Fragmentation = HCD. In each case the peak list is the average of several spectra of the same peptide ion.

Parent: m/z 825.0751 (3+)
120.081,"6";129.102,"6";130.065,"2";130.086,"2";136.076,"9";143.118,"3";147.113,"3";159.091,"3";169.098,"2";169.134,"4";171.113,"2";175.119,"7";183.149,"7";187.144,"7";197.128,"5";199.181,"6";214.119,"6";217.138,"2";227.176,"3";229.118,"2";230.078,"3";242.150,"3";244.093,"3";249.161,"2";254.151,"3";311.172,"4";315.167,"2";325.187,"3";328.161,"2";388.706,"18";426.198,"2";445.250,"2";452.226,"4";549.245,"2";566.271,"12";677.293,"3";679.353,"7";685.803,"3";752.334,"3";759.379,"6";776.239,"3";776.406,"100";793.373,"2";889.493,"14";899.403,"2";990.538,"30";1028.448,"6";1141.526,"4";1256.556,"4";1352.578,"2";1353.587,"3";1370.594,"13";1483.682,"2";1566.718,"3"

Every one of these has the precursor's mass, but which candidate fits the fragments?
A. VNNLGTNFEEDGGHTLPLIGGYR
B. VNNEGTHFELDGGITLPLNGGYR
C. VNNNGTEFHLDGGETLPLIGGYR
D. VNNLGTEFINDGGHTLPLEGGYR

Which one? B, VNNEGTHFELDGGITLPLNGGYR. Matched b and y fragment ions: 5 for A, 19 for B, 5 for C and 4 for D.

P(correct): 99%
Explained peaks: {"immonium F": 120.081, "immonium Y": 136.076, "int(GI-CO)": 143.118, "int(GI)": 171.113, "y1": 175.119, "b2": 214.119, "int(LD)": 229.118, "int(DGG)": 230.078, "int(NE)": 244.093, "int(PLN)": 325.187, "b3": 328.161, "y7++": 388.706, "y8++": 445.250, "y4": 452.226, "y5-NH3": 549.245, "y5": 566.271, "b13-NH3++": 677.293, "y6": 679.353, "b13++": 685.803, "b7": 752.334, "y7-NH3": 759.379, "y7": 776.406, "y8": 889.493, "b8": 899.403, "y9": 990.538, "b9": 1028.448, "b10": 1141.526, "b11": 1256.556, "b13-H2O": 1352.578, "b13-H2O isotope": 1353.587, "b13": 1370.594, "b14": 1483.682, "b15-H2O": 1566.718}